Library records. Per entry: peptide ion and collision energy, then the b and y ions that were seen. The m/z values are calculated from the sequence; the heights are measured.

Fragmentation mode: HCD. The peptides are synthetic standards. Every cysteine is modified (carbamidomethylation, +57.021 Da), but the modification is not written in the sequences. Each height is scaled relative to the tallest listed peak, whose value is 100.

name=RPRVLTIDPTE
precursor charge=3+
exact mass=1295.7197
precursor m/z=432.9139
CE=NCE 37
m/z	RelativeIntensity (%)	annotation
148.0604	22	y1
205.6348	2	b3²⁺
249.1081	2	y2
311.7110	1	b5²⁺
362.2348	11	b6²⁺
410.2623	1	b3
418.7769	9	b7²⁺
476.2903	100	b8²⁺
524.8167	5	b9²⁺
723.4624	1	b6
951.5734	1	b8

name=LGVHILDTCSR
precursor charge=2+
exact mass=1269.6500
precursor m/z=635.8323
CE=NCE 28
m/z	RelativeIntensity (%)	annotation
171.1128	2	b2
175.1190	3	y1
262.1510	2	y2
270.1812	2	b3
407.2401	41	b4
422.1816	2	y3
501.2453	100	y8²⁺
520.3242	35	b5
523.2293	28	y4
550.7795	14	y9²⁺
579.2902	19	y10²⁺
633.4083	11	b6
638.2562	27	y5
748.4352	11	b7
751.3403	80	y6
864.4244	52	y7
1001.4833	11	y8

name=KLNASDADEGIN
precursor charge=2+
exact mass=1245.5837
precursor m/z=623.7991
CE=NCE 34
m/z	RelativeIntensity (%)	annotation
133.0608	100	y1
242.1863	2	b2
246.1448	9	y2
303.1663	1	y3
356.2292	4	b3
408.1983	2	b8²⁺
427.2664	7	b4
472.7196	3	b9²⁺
501.2303	3	b10²⁺
514.2984	4	b5
629.3253	10	b6
700.3624	13	b7
815.3893	33	b8
944.4319	7	b9
1001.4534	66	b10
1114.5375	14	b11

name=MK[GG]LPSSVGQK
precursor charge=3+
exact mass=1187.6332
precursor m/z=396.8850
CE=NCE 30
m/z	RelativeIntensity (%)	annotation
147.1128	32	y1
187.5965	2	b2²⁺
216.1343	5	y4²⁺
244.1385	2	b3²⁺
275.1714	12	y2
292.6649	3	b4²⁺
332.1928	100	y3
351.6927	20	y7²⁺
374.1856	34	b2
408.2347	2	y8²⁺
431.2613	41	y4
487.2697	63	b3
518.2933	50	y5
584.3224	3	b4
605.3253	36	y6
671.3545	5	b5
702.3781	39	y7
758.3865	13	b6
815.4622	5	y8

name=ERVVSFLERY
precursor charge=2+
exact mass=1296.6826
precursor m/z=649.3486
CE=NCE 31
m/z	RelativeIntensity (%)	annotation
182.0812	7	y1
286.1510	16	b2
338.1823	19	y2
385.2194	3	b3
467.2249	3	y3
484.2878	6	b4
558.8116	44	b9²⁺
571.3198	6	b5
580.3090	6	y4
584.8273	100	y9²⁺
718.3882	17	b6
727.3774	8	y5
814.4094	31	y6
831.4723	17	b7
913.4778	22	y7
960.5149	25	b8
1012.5462	31	y8

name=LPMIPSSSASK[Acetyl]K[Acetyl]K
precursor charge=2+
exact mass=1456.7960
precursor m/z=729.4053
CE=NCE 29
m/z	RelativeIntensity (%)	annotation
211.1441	8	b2
317.2183	2	y2
342.1846	40	b3
455.2686	19	b4
487.3239	1	y3
502.2746	10	y9²⁺
558.8166	4	y10²⁺
574.3559	2	y4
645.3930	1	y5
672.8632	11	y12²⁺
732.4250	2	y6
819.4570	2	y7
906.4891	4	y8
1003.5419	100	y9
1116.6259	6	y10
1247.6664	6	y11

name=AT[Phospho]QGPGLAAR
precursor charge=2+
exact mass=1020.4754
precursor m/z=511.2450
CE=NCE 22
m/z	RelativeIntensity (%)	annotation
175.1190	6	y1
246.1561	12	y2
253.0584	10	b2
292.6794	4	y6²⁺
317.1932	27	y3
381.1170	5	b3
385.2194	23	y8²⁺
430.2773	4	y4
438.1384	14	b4
475.7264	2	y9²⁺
487.2987	4	y5
584.3515	52	y6
641.3729	100	y7
705.2968	4	b7
769.4315	24	y8

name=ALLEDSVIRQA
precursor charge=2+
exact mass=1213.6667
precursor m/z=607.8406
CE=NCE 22
m/z	RelativeIntensity (%)	annotation
185.1284	56	b2
218.1135	25	y2
298.2125	43	b3
374.2146	65	y3
427.2551	26	b4
459.2380	3	y8²⁺
487.2987	59	y4
499.2875	16	b9²⁺
515.7800	90	y9²⁺
542.2820	19	b5
563.3168	40	b10²⁺
572.3220	11	y10²⁺
586.3671	17	y5
629.3141	11	b6
673.3992	34	y6
728.3825	24	b7
788.4261	89	y7
841.4666	22	b8
917.4687	100	y8
997.5677	48	b9
1030.5527	67	y9